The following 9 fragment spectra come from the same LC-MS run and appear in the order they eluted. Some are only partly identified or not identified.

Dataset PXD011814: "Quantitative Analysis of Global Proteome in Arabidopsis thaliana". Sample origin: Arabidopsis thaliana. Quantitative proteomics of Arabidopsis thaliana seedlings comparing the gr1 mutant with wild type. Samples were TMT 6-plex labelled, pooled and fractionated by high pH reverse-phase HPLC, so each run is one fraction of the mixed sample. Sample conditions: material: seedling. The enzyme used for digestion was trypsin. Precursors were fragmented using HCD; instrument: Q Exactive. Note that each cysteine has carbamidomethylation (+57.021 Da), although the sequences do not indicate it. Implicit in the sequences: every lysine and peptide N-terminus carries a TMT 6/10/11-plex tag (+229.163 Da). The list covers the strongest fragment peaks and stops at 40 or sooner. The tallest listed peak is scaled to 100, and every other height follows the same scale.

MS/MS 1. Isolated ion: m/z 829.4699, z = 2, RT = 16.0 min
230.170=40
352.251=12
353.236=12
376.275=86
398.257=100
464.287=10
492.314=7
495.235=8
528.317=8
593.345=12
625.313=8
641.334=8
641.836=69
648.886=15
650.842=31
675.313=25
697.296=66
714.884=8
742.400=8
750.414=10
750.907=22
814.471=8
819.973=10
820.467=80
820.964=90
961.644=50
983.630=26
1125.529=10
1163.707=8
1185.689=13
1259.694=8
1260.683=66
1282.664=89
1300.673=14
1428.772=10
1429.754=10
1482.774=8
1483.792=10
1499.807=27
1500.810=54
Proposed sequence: no peptide assigned

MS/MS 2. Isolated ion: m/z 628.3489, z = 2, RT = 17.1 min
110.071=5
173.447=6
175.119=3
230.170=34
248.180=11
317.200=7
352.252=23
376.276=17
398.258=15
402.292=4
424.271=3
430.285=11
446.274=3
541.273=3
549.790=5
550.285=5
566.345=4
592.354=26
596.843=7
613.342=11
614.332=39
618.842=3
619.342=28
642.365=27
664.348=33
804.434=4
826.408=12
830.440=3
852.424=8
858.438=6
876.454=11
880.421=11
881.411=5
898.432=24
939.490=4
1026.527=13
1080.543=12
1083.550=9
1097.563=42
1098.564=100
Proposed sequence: SLPDSEK and a sodium ion in place of a proton (+21.982 Da), position not fixed by the fragments
Confidence: 90%
Peak annotations:
376.276,y1
592.354,y3
826.408,y5
939.490,y6
317.200,b1
430.285,b2
664.348,b4
880.421,b6
402.292,a2
852.424,a6
619.342,precursor-H2O 2+
230.170,tag ion

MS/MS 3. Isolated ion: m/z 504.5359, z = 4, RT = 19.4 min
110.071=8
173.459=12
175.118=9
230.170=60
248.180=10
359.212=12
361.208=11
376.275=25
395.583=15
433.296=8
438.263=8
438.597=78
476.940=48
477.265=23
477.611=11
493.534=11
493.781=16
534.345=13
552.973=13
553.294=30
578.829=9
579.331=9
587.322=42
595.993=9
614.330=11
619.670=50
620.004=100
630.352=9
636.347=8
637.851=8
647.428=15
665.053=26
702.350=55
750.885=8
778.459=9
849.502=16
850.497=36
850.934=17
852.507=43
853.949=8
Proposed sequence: not identified

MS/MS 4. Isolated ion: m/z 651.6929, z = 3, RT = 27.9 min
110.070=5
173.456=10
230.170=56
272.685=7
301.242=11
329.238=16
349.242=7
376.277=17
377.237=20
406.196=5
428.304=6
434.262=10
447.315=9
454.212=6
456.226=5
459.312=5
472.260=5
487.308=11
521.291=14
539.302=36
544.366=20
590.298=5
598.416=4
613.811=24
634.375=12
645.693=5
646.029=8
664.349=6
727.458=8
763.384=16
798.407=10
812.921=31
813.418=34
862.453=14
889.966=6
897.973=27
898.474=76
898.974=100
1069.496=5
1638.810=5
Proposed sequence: VVGLEGHVMEQFK + a sodium ion in place of a proton (+21.982 Da) (site open)
Confidence: 40%
Other candidates: another sequence or form - 60%
Peak annotations:
376.277,y1
613.811,y8 2+
763.384,y11 2+
812.921,y12 2+
329.238,b1
428.304,b2
598.416,b4
727.458,b5
634.375,y3-NH3
301.242,a1
645.693,precursor-H2O 3+
110.070,immonium H
230.170,tag ion
646.029,precursor-H2O 3+ 13C
813.418,y12 2+ 13C

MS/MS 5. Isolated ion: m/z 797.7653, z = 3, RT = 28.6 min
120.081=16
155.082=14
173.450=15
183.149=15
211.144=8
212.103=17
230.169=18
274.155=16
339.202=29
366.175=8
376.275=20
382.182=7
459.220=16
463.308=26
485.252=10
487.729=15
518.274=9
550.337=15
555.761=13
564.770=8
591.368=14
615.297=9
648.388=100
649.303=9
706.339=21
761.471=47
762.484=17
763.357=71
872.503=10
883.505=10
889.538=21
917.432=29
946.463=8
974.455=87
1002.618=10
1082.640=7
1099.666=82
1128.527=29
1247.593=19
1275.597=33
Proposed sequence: SSGGMGGPGGP[Oxidation]GFPLQIGQSK isolated at M+1
Confidence: 85%
Other candidates: SSGGMGGPGGPGFP[Oxidation]LQIGQSK isolated at M+1 - 5%
Same sequence; the site is what is uncertain.
Peak annotations (top candidate):
376.275,y1
463.308,y2
591.368,y3
648.388,y4
761.471,y5
889.538,y6
1002.618,y7
1099.666,y8
550.337,y8 2+
518.274,b4
706.339,b6
763.357,b7
917.432,b9
974.455,b10
872.503,y6-NH3
1082.640,y8-NH3
946.463,a10
155.082,internal-GP
183.149,internal-PL-CO
211.144,internal-PL
212.103,internal-GGP
339.202,internal-PLQ
120.081,immonium F
230.169,tag ion

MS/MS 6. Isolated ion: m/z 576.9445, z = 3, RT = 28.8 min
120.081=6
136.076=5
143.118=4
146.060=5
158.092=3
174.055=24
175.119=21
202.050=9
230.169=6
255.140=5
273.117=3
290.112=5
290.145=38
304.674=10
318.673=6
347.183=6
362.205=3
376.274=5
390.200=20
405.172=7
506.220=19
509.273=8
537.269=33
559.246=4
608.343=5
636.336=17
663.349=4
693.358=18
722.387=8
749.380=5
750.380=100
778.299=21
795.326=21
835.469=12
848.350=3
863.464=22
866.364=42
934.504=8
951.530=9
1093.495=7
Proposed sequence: CFVGGLAW[Dioxidation]ATDDR
Confidence: 90%
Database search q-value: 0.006
Peak annotations:
175.119,y1
290.145,y2
405.172,y3
506.220,y4
795.326,y6
866.364,y7
1093.495,y10
390.200,b1
537.269,b2
636.336,b3
693.358,b4
750.380,b5
863.464,b6
934.504,b7
158.092,y1-NH3
273.117,y2-NH3
559.246,y5-H2O
778.299,y6-NH3
848.350,y7-H2O
362.205,a1
509.273,a2
608.343,a3
722.387,a5
835.469,a6
290.112,internal-AW[Dioxidation]
120.081,immonium F
230.169,tag ion

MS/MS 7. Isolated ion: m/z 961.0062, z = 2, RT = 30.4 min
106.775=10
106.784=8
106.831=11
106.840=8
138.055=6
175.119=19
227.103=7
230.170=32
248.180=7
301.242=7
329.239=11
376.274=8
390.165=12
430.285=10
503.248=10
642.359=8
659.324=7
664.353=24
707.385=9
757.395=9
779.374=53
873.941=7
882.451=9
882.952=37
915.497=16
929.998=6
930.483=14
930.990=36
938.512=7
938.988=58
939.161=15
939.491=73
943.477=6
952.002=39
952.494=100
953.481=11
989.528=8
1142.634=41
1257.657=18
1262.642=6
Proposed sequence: VTPDDVATVIPNCLR, carrying a sodium ion in place of a proton (+21.982 Da) at an undetermined site
Confidence: 40%
Other candidates: another sequence or form - 60%
Peak annotations:
175.119,y1
659.324,y5
1142.634,y10
1257.657,y11
329.239,b1
430.285,b2
664.353,b4
779.374,b5
301.242,a1
952.002,precursor-H2O 2+
952.494,precursor-NH3 2+
230.170,tag ion

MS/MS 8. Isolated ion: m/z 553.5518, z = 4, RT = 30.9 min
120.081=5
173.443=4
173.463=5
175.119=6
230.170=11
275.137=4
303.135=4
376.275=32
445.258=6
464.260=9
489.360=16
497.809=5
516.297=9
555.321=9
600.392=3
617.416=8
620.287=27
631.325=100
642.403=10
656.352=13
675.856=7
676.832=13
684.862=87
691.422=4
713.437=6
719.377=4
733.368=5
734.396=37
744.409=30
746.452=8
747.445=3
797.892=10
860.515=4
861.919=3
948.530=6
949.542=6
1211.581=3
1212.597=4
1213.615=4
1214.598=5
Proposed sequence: not identified

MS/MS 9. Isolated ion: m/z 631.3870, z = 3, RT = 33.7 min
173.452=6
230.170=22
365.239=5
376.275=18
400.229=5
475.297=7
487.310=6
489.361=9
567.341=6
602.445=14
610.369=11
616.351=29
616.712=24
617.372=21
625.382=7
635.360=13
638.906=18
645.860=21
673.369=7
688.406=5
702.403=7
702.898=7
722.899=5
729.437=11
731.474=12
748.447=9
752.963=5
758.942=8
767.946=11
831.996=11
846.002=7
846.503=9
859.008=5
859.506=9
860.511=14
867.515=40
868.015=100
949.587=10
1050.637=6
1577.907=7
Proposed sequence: GTVEIITPVELIK plus a sodium ion in place of a proton (+21.982 Da), site not determined
Confidence: 90%
Peak annotations:
376.275,y1
489.361,y2
602.445,y3
949.587,y6
475.297,y6 2+
1050.637,y7
638.906,y9 2+
752.963,y11 2+
487.310,b3
616.351,b4
729.437,b5
625.382,precursor-H2O 3+
230.170,tag ion